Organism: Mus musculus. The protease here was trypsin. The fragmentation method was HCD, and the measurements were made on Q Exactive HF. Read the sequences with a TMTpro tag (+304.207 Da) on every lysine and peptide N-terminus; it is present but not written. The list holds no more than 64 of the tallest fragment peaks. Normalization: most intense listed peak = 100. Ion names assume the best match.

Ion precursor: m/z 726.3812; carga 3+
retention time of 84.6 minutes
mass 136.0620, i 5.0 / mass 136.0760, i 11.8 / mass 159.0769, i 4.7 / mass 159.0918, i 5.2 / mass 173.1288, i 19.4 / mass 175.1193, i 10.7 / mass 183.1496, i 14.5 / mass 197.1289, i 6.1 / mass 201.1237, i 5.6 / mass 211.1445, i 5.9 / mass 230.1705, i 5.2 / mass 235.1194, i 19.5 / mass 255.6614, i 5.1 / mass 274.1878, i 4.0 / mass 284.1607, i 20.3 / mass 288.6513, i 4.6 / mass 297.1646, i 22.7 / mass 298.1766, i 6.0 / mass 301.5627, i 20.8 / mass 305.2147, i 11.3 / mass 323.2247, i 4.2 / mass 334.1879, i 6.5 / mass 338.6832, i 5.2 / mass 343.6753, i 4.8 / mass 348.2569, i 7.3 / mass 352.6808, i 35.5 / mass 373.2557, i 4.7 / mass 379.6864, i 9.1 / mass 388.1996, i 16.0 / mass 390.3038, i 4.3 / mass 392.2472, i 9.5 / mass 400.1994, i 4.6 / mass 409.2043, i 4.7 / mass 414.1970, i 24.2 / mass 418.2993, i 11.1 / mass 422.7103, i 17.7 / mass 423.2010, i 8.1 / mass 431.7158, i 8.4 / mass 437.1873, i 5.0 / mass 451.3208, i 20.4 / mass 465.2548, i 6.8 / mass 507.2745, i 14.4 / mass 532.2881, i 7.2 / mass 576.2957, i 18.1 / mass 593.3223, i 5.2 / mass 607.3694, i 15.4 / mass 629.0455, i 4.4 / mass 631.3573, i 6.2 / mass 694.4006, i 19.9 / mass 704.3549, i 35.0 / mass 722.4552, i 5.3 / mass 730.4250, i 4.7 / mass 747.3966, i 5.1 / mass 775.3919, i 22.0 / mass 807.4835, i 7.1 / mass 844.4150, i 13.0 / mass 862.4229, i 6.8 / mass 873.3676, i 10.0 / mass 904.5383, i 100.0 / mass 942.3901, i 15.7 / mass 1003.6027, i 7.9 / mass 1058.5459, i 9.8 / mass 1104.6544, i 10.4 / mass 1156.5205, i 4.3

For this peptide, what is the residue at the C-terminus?
Arginine (R)

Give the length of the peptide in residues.
It contains 17 residues.

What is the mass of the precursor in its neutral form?
The neutral mass is 2176.122 Da, from (m/z − 1.00728) × 3.

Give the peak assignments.
175.1193 y1; 274.1878 y2; 373.2557 y3; 255.6614 y4^2; 607.3694 y5; 694.4006 y6; 807.4835 y7; 904.5383 y8; 1003.6027 y9; 1104.6544 y10; 392.2472 b1; 507.2745 b2; 873.3676 b5; 576.2957 b3-H3PO4; 704.3549 b4-H3PO4; 775.3919 b5-H3PO4; 862.4229 b6-H3PO4; 942.3901 b6-H2O; 1156.5205 b8-H2O; 159.0769 int AS; 173.1288 int SL-CO; 183.1496 int PL-CO; 197.1289 int VP; 201.1237 int SL; 211.1445 int PL; 235.1194 int PH; 298.1766 int TVP; 334.1879 int PHV; 532.2881 int PLSPH; 631.3573 int PLSPHV; 305.2147 tag ion

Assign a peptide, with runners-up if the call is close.
SDS[+79.9663]QASLTVPLSPHVVR (prob. 0.99)

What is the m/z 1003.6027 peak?
m/z 1003.6027 represents y9, namely the last 9 residues (VPLSPHVVR), charge 1+.

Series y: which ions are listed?
y1, y2, y3, y4, y5, y6, y7, y8, y9 and y10.